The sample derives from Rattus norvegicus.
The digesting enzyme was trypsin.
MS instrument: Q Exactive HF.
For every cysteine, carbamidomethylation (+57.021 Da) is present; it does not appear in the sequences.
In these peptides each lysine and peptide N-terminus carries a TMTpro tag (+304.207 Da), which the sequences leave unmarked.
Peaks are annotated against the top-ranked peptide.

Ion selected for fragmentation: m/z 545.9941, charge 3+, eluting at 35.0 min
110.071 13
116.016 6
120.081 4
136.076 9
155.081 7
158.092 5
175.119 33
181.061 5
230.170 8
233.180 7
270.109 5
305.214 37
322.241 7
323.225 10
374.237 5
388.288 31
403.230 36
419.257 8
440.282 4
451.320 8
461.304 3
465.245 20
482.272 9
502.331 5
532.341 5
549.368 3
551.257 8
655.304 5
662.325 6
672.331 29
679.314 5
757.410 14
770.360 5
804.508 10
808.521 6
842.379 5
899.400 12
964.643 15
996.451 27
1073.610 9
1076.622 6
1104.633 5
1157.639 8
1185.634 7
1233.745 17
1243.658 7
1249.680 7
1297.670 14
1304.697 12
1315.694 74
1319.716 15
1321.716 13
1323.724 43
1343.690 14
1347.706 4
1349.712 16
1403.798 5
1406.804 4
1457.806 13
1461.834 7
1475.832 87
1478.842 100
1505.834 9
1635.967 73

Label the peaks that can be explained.
y1-NH3+ 158.09; y1+ 175.12; cleaved tag 305.21; y3+ 403.23; b1+ 419.26; b2+ 532.34; y6-NH3+ 655.30; y6+ 672.33; b3+ 964.64; y7+ 1104.63; b6+ 1233.75; p+ 1635.97

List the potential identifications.
NLKPGDVER
Estimated confidence: near certain

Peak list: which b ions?
b1, b2, b3 and b6.